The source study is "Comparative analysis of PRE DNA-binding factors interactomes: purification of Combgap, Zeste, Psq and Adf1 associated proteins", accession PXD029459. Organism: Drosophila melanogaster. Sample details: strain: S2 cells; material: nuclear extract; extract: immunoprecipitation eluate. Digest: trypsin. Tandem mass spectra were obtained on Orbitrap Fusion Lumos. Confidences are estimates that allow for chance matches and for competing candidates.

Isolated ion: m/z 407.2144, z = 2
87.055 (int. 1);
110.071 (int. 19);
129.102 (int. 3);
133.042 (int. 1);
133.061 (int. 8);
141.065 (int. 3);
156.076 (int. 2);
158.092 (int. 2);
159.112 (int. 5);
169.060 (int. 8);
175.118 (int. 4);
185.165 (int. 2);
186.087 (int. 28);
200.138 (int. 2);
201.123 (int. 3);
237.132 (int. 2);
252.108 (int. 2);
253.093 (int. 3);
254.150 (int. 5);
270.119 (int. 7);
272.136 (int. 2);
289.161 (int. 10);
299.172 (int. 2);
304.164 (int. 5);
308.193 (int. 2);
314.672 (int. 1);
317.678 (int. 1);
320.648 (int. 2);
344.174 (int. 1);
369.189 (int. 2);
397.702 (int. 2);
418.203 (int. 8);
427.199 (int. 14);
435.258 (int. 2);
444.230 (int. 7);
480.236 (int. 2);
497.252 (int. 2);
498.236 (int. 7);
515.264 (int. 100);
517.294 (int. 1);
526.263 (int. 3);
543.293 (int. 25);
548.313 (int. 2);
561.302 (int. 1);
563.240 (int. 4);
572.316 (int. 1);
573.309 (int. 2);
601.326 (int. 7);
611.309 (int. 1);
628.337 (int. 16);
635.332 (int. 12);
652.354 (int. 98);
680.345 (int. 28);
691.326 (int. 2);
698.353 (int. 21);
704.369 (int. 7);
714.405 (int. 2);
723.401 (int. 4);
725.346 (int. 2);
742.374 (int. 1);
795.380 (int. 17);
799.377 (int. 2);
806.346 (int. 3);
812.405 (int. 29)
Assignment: ANLPENR
Est. probability: 99%
Modifications: none
Chemical formula: C33H56N12O12
Calculated monoisotopic mass: 812.4141 Da
Matched intensity: 34%
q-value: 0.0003
Taxon: Drosophila melanogaster
Order taken from the database: none
Matched peaks: 175.118 y1, 289.161 y2, 418.203 y3, 515.264 y4, 628.337 y5, 314.672 y5 2+, 742.374 y6, 186.087 b2, 299.172 b3, 272.136 y2-NH3, 497.252 y4-H2O, 498.236 y4-NH3, 611.309 y5-NH3, 725.346 y6-NH3, 169.060 b2-NH3, 158.092 a2, 87.055 N immonium